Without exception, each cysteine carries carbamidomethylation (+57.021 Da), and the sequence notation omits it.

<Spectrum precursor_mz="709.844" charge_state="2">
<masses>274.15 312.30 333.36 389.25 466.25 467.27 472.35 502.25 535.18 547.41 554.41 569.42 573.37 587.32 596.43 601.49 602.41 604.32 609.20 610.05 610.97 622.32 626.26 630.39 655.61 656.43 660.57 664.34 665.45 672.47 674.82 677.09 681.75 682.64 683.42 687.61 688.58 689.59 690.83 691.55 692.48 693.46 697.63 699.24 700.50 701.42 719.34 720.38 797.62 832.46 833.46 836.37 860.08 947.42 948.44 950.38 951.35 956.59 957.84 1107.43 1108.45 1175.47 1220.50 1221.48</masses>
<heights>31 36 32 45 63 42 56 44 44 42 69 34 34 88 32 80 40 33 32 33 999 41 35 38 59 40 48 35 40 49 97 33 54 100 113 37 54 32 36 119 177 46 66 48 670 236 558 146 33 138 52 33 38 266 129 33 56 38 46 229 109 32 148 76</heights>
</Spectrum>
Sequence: VVLCDLPSSDGEK
How sure: secure
Lower-ranked matches: n/a
Modifications: only the fixed ones; Elemental formula: C59H99N15O23S; Monoisotopic mass: 1417.6759 Da; Observed mass: 1417.673 Da
Ions assigned:
  312.30 b3
  472.35 b4
  535.18 y5
  554.41 y10++
  569.42 b5-H2O
  587.32 b5
  604.32 y6-H2O
  610.97 y11++
  622.32 y6
  719.34 y7
  720.38 y7 M+1
  832.46 y8
  833.46 y8 M+1
  947.42 y9
  948.44 y9 M+1
  1107.43 y10
  1108.45 y10 M+1
  1220.50 y11
  1221.48 y11 M+1

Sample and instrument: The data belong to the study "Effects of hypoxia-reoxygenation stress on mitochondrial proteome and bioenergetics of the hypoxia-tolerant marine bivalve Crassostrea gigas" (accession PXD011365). The sample material stems from Magallana gigas. Digestion: trypsin. Expect fragment mass errors of up to 0.5 m/z.